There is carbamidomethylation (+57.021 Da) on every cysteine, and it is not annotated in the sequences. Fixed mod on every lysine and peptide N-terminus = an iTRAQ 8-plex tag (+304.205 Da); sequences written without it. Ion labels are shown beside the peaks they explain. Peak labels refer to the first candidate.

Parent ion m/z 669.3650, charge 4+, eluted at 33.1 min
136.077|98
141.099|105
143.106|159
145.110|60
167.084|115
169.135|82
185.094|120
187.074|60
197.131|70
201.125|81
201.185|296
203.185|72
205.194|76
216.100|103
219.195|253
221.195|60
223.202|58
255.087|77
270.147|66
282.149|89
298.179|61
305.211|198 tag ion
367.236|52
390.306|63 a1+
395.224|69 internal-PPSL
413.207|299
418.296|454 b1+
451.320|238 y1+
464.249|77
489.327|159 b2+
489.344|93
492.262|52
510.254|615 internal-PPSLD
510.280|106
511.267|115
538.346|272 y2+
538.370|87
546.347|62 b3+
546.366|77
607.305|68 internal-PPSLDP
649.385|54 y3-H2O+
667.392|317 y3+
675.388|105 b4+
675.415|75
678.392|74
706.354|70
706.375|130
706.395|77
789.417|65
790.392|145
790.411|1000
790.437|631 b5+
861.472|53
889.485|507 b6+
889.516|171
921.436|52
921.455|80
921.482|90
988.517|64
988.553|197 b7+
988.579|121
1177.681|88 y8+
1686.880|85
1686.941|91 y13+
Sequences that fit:
#1 LAGEDVVPPSLDPVTNVESK - 99%
Precursor mass error: -14.1 ppm; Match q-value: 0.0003; Precursor neutral mass: 2673.431 Da

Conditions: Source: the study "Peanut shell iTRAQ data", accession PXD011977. Source organism: Arachis hypogaea. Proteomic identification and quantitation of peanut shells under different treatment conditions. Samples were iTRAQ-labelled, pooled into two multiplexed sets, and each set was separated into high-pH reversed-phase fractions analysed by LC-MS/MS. Sample details: run type: fraction series; material: shell; extract: high-pH reversed-phase peptide fraction; itraq channels: mixed treatment conditions. Proteolytic enzyme: trypsin. Data acquired on TripleTOF 5600.